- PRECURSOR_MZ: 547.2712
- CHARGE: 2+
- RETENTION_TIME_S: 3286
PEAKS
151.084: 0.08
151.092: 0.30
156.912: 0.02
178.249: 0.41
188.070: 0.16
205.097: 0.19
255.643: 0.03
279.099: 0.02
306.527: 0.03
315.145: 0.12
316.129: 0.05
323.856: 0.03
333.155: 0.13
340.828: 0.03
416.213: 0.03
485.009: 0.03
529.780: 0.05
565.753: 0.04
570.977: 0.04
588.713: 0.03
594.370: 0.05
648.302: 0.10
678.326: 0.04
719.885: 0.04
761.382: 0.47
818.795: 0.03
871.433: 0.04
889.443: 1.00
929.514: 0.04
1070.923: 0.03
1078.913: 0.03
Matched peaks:
  205.097 y1 +W
  333.155 y2 +Q
  678.326 y5 +TMI
  416.213 b4
  648.302 b6 +TM
  761.382 b7 +I
  889.443 b8 +Q
  315.145 y2-H2O
  316.129 y2-NH3
  871.433 b8-H2O
Peptide matches:
1. KTGETMIQW	0.99
Molecular formula: C48H76N12O15S; Precursor mass error: +0.4 ppm; Explained intensity: 59%; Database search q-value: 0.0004; Protein match: Serine/threonine-protein phosphatase 4 regulatory subunit 2 (PPP4R2, Q9NY27); Organism: Homo sapiens; Neutral mass: 1092.528 Da; Residues whose order the peaks leave open: K1-E4, T5-M6

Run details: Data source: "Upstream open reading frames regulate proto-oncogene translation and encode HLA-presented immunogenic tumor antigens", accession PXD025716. Organism: Homo sapiens. Sample details: material: CD34-enriched hematopoietic progenitor cells from mobilized blood; clinical group: benign (no hematological malignancy); extract: HLA class I peptides (W6/32 immunoaffinity); method: nano-LC-MS/MS, Orbitrap Fusion Lumos, CID, positive. Which protease was used? None; the peptides were measured undigested. The technique used to fragment the peptides was CID.